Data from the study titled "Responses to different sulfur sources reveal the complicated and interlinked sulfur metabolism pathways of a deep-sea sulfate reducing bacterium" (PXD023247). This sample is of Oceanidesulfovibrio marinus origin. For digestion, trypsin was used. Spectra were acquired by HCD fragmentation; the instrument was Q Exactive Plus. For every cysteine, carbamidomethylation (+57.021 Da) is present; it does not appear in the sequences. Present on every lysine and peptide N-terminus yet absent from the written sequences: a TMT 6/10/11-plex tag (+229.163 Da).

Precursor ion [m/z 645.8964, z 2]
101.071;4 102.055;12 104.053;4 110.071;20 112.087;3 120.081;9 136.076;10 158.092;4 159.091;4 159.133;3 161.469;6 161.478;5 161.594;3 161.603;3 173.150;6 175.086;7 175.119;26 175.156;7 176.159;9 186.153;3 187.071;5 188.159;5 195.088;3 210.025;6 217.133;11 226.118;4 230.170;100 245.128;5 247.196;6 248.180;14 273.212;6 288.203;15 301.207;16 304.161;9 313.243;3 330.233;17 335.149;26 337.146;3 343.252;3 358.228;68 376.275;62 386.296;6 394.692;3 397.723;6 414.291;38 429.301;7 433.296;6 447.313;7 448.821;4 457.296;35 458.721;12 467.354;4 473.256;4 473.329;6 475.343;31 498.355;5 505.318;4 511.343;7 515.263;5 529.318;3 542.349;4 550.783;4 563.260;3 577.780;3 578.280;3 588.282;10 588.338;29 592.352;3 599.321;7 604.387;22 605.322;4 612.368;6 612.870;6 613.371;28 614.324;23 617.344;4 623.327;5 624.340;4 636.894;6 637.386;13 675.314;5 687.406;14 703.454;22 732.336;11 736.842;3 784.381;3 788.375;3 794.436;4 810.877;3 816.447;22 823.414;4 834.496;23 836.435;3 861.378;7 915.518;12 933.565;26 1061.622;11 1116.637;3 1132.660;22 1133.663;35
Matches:
1) QVMVEVK - almost certain, 99%
Monoisotopic mass: 1289.7783 Da
Intensity explained: 46%
Cleavages seen: 6 of 6
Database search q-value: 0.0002
Neutral mass: 1289.778 Da
Ion assignments:
| m/z | ion |
|---|---|
| 101.071 | imm Q |
| 102.055 | imm E |
| 104.053 | imm M |
| 230.170 | intact tag |
| 330.233 | a1 |
| 358.228 | b1 |
| 376.275 | y1 |
| 429.301 | a2 |
| 457.296 | b2 |
| 475.343 | y2 |
| 588.338 | b3 |
| 604.387 | y3 |
| 636.894 | precursor-H2O^2 |
| 637.386 | precursor-NH3^2 |
| 687.406 | b4 |
| 703.454 | y4 |
| 816.447 | b5 |
| 834.496 | y5 |
| 915.518 | b6 |
| 933.565 | y6 |
Probably mixed in: QDDSGEPFTTDHGHFILDCR (4+, m/z 644.80): y1 175.119, y2 335.149, b2 473.256, y4 563.260, b3 588.282, b4 675.314, b5 732.336, y6 823.414, b6 861.378